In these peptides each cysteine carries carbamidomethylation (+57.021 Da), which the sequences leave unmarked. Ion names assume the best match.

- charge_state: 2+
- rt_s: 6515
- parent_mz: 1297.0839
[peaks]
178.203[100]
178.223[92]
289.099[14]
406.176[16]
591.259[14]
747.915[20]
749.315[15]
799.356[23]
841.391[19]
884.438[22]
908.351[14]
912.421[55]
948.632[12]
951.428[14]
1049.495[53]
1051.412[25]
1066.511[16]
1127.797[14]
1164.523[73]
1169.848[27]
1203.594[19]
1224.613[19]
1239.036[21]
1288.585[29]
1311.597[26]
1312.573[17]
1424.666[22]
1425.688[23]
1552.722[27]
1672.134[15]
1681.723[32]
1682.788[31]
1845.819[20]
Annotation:
406.176 y3
591.259 y5
749.315 y7
1681.723 y14
799.356 b7
912.421 b8
1049.495 b9
1164.523 b10
1311.597 b11
1424.666 b12
1552.722 b13
841.391 b14²⁺
951.428 b16²⁺
884.438 a8
1288.585 precursor-NH3²⁺
289.099 internal CQ
Peptide candidates:
- [Gln->pyro-Glu]-QRAACTQLHDFLQEYGTQGCQV (confidence 0.99)
Modified residues: cyclisation to pyroglutamate on the N-terminus
Precursor mass error: +1.8 ppm
Bonds covered: 12 of 21
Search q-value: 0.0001
Source protein: Uncharacterized protein (LOC723314, H9H2P7)
Order not shown by the fragments: Q1-Q7, Q18-G19, C20-V22

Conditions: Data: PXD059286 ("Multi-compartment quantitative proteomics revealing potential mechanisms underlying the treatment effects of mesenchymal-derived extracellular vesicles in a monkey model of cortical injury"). The sample is from Macaca mulatta. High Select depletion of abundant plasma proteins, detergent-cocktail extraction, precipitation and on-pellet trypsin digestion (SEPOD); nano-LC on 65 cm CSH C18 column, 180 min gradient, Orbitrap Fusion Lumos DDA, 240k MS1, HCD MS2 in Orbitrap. Conditions of this sample: material: depleted plasma; health: cortical injury of primary motor cortex; time: 14 days after injury (before second infusion). Enzyme: trypsin. Data were collected with HCD fragmentation on Orbitrap Fusion Lumos.